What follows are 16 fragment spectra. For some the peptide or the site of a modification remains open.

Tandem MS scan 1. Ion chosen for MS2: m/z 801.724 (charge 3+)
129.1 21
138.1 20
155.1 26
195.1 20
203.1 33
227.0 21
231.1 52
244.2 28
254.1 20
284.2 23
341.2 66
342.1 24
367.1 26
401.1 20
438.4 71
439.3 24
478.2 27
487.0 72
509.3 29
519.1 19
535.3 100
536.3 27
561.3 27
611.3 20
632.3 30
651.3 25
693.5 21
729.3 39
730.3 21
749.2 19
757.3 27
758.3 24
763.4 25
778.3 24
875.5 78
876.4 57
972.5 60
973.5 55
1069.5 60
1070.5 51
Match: no reliable match

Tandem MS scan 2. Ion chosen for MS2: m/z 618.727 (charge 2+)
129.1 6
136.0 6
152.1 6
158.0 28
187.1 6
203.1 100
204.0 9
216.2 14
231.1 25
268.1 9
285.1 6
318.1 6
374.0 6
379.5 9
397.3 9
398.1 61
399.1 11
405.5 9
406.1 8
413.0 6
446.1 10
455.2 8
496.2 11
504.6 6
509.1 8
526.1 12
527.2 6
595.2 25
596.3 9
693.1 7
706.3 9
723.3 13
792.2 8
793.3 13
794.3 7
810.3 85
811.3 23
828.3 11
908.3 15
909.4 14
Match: MVSQS(ph)QPGS(ph)R, probability 98%
Intensity explained: 63%
Peak assignments: 158.0 = y1-NH3+; 203.1 = a2+; 231.1 = b2+; 318.1 = b3+; 398.1 = y4-H3PO4+; 446.1 = b4+; 496.2 = y4+; 504.6 = y9-H3PO4++; 526.1 = y5-H3PO4+; 595.2 = b5-H2O+; 693.1 = y6-H3PO4+; 723.3 = b6-H2O+; 810.3 = a7+; 908.3 = y8-H3PO4+

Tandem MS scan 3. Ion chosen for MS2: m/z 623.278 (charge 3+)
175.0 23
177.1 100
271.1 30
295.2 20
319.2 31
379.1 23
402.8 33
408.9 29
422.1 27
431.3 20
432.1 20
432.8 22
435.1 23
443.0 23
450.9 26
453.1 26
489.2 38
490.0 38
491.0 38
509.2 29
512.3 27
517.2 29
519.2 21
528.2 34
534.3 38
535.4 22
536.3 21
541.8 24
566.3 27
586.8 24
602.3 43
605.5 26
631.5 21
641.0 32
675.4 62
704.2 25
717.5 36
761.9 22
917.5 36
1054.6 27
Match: GFDTS(ph)PEHSLDLGISGR, probability 95%
Intensity explained: 41%
Peak assignments: 175.0 = y1+; 177.1 = a2+; 319.2 = y3+; 489.2 = y5+; 517.2 = y14+++; 528.2 = y10++; 602.3 = y6+; 641.0 = y12++; 675.4 = y13-H3PO4++; 717.5 = y7+; 917.5 = y9+; 1054.6 = y10+

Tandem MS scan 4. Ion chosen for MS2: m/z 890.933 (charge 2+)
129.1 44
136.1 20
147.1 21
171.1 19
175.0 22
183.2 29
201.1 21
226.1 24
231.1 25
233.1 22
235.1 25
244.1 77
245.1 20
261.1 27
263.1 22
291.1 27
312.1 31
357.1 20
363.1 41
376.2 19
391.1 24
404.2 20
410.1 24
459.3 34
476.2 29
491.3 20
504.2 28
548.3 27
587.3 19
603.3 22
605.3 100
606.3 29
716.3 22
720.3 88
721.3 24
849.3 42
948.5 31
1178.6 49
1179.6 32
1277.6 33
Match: no reliable match

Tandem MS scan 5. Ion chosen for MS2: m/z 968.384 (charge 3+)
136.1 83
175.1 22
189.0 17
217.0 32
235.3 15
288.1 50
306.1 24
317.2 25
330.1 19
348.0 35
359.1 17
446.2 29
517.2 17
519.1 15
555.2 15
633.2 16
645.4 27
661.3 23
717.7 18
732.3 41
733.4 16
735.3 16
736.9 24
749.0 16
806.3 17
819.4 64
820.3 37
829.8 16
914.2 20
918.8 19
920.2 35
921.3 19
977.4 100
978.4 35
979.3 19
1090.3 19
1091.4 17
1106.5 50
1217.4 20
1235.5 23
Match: SEAAAPHAAGGGLS(ph)S(ph)DEEEGTSSQAEAAR, probability 99%
Intensity explained: 55%
Peak assignments: 175.1 = y1+; 189.0 = a2+; 217.0 = b2+; 288.1 = b3+; 317.2 = y3+; 359.1 = b4+; 446.2 = y4+; 517.2 = y5+; 645.4 = y6+; 732.3 = y7+; 733.4 = y7+ isotope; 735.3 = b8+; 806.3 = b9+; 819.4 = y8+; 820.3 = y8+ isotope; 977.4 = y10+ or b12+; 1090.3 = b13+; 1106.5 = y11+; 1235.5 = y12+

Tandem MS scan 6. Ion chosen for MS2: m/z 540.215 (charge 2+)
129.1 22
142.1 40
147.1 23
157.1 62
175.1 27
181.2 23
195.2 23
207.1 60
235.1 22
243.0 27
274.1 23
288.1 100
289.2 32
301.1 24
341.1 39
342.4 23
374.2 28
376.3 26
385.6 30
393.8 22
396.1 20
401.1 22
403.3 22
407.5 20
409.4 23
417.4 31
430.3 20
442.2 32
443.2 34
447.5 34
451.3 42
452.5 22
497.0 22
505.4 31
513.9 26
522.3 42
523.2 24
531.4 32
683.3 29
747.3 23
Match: RMYES(ph)EGK, probability 80%; RMY(ph)ESEGK, probability 15%
Peak assignments (best match): 129.1 = a1+ or y1-H2O+; 147.1 = y1+; 288.1 = b2+; 451.3 = b3+; 531.4 = prec-H2O++; 747.3 = b5+

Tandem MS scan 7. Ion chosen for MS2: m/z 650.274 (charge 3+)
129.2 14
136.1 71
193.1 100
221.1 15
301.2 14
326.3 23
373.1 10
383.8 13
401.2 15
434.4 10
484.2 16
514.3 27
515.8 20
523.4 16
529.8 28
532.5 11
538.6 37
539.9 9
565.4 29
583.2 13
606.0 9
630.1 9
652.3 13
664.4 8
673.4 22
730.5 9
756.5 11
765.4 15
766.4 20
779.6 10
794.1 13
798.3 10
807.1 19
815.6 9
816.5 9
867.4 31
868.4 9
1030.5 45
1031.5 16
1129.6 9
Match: GYTS(ph)DSEVYTDHGRPGK, probability 75%; GYTSDS(ph)EVYTDHGRPGK, probability 15%; GYT(ph)SDSEVYTDHGRPGK, probability 5%
Peak assignments (best match): 136.1 = imm(Y); 193.1 = a2+; 221.1 = b2+; 301.2 = y3+; 326.3 = y6++; 383.8 = y7++; 434.4 = y8++; 514.3 = y5+; 515.8 = y9++; 565.4 = y10++; 630.1 = y11++; 664.4 = y12-H2O++; 673.4 = y12++; 765.4 = y14-H3PO4++; 766.4 = y7+; 867.4 = y8+; 868.4 = y8+ isotope; 1030.5 = y9+; 1031.5 = y9+ isotope; 1129.6 = y10+

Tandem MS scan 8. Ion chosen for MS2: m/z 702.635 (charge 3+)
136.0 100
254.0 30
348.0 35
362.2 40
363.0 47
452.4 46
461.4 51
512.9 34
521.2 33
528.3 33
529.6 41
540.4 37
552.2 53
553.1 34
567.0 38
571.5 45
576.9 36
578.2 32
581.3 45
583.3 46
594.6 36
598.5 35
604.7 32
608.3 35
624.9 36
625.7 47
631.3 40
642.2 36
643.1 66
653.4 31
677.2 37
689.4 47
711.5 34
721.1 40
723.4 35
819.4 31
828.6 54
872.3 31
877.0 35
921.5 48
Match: unidentified

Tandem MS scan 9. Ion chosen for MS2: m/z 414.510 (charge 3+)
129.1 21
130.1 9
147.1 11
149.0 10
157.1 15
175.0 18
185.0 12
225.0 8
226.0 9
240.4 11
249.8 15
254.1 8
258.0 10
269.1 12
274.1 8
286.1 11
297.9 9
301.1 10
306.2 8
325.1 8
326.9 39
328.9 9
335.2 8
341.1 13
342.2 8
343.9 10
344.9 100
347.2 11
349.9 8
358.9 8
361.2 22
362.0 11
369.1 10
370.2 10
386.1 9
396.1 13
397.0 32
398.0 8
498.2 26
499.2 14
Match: SS(ph)SSDSIHSVR, probability 40%; S(ph)SSSDSIHSVR, probability 40%; SSS(ph)SDSIHSVR, probability 10%
Peak assignments (best match): 157.1 = b2-H3PO4+ or y1-H2O+; 175.0 = y1+; 274.1 = y2+; 306.2 = y5++; 349.9 = y6++; 361.2 = y3+; 498.2 = y4+

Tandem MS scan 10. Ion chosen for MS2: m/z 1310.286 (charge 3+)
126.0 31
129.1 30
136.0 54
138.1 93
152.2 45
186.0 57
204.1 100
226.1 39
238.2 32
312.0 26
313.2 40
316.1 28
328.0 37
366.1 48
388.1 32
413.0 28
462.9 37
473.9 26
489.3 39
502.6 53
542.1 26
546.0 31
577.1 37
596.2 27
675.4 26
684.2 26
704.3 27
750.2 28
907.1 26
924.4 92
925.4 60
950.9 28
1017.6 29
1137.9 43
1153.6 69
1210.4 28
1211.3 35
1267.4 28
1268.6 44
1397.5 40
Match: no reliable match

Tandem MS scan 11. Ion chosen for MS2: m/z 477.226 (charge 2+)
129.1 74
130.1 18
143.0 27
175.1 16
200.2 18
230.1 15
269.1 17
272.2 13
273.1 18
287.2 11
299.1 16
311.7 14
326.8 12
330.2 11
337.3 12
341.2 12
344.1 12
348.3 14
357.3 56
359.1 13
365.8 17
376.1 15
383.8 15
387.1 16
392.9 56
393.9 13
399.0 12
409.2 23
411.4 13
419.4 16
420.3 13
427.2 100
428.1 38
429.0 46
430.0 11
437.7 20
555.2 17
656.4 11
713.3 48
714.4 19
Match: AAGTKPGS(ph)GK, probability 60%; AAGT(ph)KPGSGK, probability 40%
Peak assignments (best match): 129.1 = y1-H2O+; 143.0 = b2+; 200.2 = b3+; 273.1 = y3-H3PO4+ or a4+; 330.2 = y4-H3PO4+; 357.3 = y8-H3PO4++; 392.9 = y9-H3PO4++; 427.2 = y5-H3PO4+; 555.2 = y6-H3PO4+; 656.4 = y7-H3PO4+; 713.3 = y8-H3PO4+; 714.4 = y8-H3PO4+ isotope

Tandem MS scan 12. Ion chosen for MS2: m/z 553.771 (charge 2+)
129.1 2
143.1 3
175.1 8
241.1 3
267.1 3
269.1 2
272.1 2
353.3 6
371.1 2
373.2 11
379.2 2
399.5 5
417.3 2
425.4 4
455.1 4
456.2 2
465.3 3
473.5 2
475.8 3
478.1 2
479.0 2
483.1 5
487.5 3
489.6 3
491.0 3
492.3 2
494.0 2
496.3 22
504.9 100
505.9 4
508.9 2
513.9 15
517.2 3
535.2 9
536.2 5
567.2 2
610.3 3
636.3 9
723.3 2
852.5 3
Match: REIPAS(ph)PTR, probability 98%
Intensity explained: 62%
Peak assignments: 129.1 = a1+; 175.1 = y1+; 269.1 = b2-NH3+; 371.1 = a3+; 373.2 = y3+; 475.8 = y8++; 496.3 = b4+; 504.9 = prec-H3PO4++; 567.2 = b5+; 610.3 = y6-H3PO4+; 636.3 = b6-H3PO4+; 723.3 = y7-H3PO4+; 852.5 = y8-H3PO4+

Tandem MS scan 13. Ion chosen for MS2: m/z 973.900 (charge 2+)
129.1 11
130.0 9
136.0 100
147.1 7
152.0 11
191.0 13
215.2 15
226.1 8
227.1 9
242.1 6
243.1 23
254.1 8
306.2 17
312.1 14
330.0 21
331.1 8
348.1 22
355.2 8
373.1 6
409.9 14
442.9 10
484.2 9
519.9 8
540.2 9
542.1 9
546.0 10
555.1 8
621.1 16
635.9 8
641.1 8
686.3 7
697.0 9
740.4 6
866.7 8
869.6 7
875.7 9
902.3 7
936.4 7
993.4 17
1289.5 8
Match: no reliable match

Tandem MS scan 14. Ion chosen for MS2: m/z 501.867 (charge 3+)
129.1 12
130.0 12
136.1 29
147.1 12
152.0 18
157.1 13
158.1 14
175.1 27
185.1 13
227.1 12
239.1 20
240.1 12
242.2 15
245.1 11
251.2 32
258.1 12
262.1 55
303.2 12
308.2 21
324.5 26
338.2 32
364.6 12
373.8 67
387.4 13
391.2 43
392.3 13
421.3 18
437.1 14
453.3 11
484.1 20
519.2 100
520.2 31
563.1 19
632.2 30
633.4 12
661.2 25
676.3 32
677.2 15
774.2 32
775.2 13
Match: THS(ph)EGS(ph)LLQESR, probability 90%; T(ph)HSEGS(ph)LLQESR, probability 5%
Intensity explained: 43%
Peak assignments (best match): 158.1 = y1-NH3+; 175.1 = y1+; 239.1 = b2+; 262.1 = y2+; 308.2 = b3-H3PO4+; 391.2 = y3+; 392.3 = y3+ isotope; 484.1 = b8-H2O++; 519.2 = y4+; 520.2 = y4+ isotope; 632.2 = y5+; 661.2 = b6-H3PO4+

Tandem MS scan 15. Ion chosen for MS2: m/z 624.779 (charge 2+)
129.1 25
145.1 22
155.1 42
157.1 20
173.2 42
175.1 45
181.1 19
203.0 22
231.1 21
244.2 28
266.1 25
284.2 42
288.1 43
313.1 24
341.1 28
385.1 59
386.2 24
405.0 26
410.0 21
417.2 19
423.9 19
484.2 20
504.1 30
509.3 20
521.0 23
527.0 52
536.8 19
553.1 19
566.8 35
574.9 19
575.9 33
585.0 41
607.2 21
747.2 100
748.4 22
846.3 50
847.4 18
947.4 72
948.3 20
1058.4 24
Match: ATETVY(ph)SEIR, probability 60%; ATETVYS(ph)EIR, probability 35%
Peak assignments (best match): 145.1 = a2+; 155.1 = b2-H2O+; 157.1 = y1-H2O+; 173.2 = b2+; 175.1 = y1+; 284.2 = b3-H2O+; 288.1 = y2+; 385.1 = b4-H2O+; 417.2 = y3+; 423.9 = y6++; 484.2 = b5-H2O+; 504.1 = y4+; 747.2 = y5+; 748.4 = y5+ isotope; 846.3 = y6+; 847.4 = y6+ isotope; 947.4 = y7+; 948.3 = y7+ isotope; 1058.4 = y8-H2O+

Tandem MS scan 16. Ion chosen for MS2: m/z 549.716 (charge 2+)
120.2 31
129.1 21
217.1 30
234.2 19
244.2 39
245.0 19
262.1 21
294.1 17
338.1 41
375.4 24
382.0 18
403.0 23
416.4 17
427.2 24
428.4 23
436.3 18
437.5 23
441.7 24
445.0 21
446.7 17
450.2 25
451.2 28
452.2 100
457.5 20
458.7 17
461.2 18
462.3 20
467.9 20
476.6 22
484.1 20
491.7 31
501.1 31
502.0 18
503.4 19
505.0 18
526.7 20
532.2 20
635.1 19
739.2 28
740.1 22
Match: FNSDSHS(ph)PK, probability 90%; FNSDS(ph)HSPK, probability 5%
Intensity explained: 21%
Peak assignments (best match): 129.1 = y1-H2O+; 234.2 = a2+; 244.2 = y2+; 262.1 = b2+; 450.2 = y4-H3PO4+; 501.1 = prec-H3PO4++; 635.1 = y5+; 739.2 = y7-H3PO4+

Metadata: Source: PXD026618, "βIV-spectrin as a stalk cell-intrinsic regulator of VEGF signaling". Sample from Mus musculus. Cell lysates in-gel digested with trypsin or in-solution digested with sequential TiO2/Fe-NTA phosphopeptide enrichment (n=3 per group); nanoLC-ESI-MS/MS positive mode on Orbitrap Fusion Lumos; Mascot/Scaffold search, Progenesis label-free quantification. The measurements were made on Orbitrap Fusion Lumos. Fragments were measured at unit resolution, so match them within 0.5 m/z.